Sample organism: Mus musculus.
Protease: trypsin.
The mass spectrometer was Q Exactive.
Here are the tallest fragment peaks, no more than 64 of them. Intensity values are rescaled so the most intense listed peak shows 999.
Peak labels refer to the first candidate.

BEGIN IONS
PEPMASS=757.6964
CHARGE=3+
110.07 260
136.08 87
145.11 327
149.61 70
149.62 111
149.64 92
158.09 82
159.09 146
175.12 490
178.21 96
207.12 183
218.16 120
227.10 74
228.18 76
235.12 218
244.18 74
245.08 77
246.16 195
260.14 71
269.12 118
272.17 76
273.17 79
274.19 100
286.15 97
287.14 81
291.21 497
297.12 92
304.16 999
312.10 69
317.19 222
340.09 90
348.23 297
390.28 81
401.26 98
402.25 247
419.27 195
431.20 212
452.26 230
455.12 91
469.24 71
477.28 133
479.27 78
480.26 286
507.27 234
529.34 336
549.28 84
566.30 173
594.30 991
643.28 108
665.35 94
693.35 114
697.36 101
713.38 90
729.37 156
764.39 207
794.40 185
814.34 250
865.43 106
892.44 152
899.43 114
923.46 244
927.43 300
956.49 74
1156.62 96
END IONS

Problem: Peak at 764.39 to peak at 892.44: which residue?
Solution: Peak-to-peak difference 128.05; matches glutamine (Q), residue mass 128.06.

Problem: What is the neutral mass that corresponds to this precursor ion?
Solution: (m/z − 1.00728) × 3 = 2270.067 Da.

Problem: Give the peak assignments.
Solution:
- y1+, 291.21
- y2+, 348.23
- y3+, 477.28
- y6+, 794.40
- y7+, 865.43
- b1+, 273.17
- b3+, 507.27
- b4+, 693.35
- b5+, 764.39
- b6+, 892.44
- y1-NH3+, 274.19
- a3+, 479.27
- a4+, 665.35
- immonium Y, 136.08
- immonium W, 159.09
- tag ion, 145.11

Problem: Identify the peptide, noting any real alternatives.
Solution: [iTRAQ4plex]-QAYWAQAEENAASTEEGK[iTRAQ4plex] (secure)

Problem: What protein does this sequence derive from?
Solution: Protein chibby homolog 2 (Cby2, Q32MG2), residues 262 to 279.

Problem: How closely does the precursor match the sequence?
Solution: A theoretical m/z of 757.6971 puts the error at -0.9 ppm.

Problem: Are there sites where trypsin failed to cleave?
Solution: Count: 0.

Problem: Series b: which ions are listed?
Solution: b1, b3, b4, b5 and b6.